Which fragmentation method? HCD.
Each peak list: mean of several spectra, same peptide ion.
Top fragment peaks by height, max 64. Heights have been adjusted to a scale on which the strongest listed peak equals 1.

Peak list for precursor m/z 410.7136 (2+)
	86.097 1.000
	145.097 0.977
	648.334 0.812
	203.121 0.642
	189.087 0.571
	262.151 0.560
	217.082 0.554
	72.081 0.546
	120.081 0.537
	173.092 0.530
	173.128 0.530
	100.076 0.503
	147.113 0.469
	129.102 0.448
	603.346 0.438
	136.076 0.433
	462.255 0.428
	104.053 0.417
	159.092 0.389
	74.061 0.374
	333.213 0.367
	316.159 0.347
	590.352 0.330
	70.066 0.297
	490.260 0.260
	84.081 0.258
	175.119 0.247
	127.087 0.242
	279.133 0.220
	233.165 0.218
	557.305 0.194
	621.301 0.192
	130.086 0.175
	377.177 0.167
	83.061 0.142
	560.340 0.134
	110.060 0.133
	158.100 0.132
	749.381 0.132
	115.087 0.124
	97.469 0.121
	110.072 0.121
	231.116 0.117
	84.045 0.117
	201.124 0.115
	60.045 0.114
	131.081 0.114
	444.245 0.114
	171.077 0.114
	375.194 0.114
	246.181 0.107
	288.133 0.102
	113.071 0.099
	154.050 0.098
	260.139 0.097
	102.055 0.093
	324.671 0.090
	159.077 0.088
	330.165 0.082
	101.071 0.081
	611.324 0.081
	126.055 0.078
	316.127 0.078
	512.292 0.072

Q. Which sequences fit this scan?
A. ATWESVK
ID confidence: high, 99%
Alternatives: none in contention

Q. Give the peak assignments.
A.
y1+ 147.113
y2+ 246.181
y3+ 333.213
y4+ 462.255
y5+ 648.334
y5++ 324.671
y6+ 749.381
y6++ 375.194
b2+ 173.092
y1-H2O+ 129.102
y1-NH3+ 130.086
y4-H2O+ 444.245
y5-NH3++ 316.159
a2+ 145.097
Imm-S 60.045
Imm-V 72.081
Imm-T 74.061
Imm-E-H2O 84.045
Imm-K-NH3 84.081
Imm-E 102.055
Imm-W 159.092

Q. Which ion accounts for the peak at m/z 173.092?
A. At m/z 173.092 the ion is b2+, which denotes the first 2 residues (AT), charge 1+.

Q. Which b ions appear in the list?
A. b2.